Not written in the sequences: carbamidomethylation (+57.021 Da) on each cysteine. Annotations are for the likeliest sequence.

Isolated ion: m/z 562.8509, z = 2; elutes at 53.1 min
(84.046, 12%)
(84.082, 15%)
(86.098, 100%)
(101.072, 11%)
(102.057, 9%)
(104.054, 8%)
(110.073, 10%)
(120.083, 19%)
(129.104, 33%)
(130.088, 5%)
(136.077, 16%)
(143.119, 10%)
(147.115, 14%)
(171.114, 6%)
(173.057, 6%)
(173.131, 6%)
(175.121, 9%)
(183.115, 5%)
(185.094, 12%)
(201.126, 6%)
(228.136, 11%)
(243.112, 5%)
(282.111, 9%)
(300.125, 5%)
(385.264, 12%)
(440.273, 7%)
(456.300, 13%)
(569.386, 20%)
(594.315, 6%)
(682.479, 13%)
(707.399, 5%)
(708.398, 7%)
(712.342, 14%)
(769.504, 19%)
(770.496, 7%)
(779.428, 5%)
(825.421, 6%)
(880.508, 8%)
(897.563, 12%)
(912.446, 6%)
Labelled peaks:
y1 +R: 175.121
y3 +PL: 385.264
y4 +A: 456.300
y5 +L: 569.386
y7 +SL: 769.504
y8 +Q: 897.563
b2 +IN: 228.136
immonium Q-NH3: 84.046
immonium L/I: 86.098
immonium Q: 101.072
Rank 1: INQSLLAPLR
P(correct): 99%
Formula: C50H89N15O14 | Calculated mass: 1123.6713 Da | Precursor error: +14.1 ppm | Intensity explained: 44% | Protein match: Keratin, type II cytoskeletal 7 (KRT7, P08729) | Location: 68-77 | Measured neutral mass: 1123.687 Da | Residues the ladder does not order: I1-N2, S4-L5, P8-L9

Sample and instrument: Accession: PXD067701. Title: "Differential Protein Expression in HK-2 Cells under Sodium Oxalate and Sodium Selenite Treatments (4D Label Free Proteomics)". Source species: Homo sapiens. The sample: strain: HK-2; material: cells; treatment: sodium oxalate. The peptides result from digestion with trypsin. Recorded with HCD fragmentation (instrument: Q Exactive).